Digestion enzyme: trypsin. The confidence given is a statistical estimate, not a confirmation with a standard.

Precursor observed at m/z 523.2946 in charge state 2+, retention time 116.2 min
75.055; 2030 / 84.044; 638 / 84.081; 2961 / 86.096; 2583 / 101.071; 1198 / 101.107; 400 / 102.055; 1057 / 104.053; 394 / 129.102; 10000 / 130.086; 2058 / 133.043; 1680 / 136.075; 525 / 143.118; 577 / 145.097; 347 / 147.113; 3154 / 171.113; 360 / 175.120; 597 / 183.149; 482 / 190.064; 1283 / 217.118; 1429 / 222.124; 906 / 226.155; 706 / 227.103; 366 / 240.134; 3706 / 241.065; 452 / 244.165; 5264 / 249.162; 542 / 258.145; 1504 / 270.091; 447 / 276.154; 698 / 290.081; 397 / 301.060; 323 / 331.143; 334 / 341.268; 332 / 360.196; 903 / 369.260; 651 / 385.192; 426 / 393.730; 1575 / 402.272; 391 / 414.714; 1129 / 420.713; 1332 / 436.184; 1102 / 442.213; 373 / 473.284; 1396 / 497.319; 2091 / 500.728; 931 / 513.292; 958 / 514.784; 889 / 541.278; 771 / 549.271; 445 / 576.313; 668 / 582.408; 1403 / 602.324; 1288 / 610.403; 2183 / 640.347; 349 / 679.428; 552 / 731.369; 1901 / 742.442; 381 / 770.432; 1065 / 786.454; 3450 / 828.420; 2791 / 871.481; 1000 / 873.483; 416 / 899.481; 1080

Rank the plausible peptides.
RVIQLC[Carbamidomethyl]EK - almost certain, 99%

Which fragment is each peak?
m/z 84.044: immonium E-H2O
m/z 84.081: immonium K-NH3
m/z 86.096: immonium L/I
m/z 101.071: immonium Q
m/z 101.107: immonium K
m/z 102.055: immonium E
m/z 129.102: y1-H2O+
m/z 130.086: y1-NH3+
m/z 133.043: immonium C(cam)
m/z 147.113: y1+
m/z 249.162: b4++
m/z 258.145: y2-H2O+
m/z 276.154: y2+
m/z 341.268: a3+
m/z 369.260: b3+
m/z 436.184: y3+
m/z 497.319: b4+
m/z 514.784: parent-NH3++
m/z 549.271: y4+
m/z 582.408: a5+
m/z 610.403: b5+
m/z 742.442: a6+
m/z 770.432: b6+
m/z 871.481: a7+
m/z 899.481: b7+

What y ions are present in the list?
y1, y2, y3 and y4.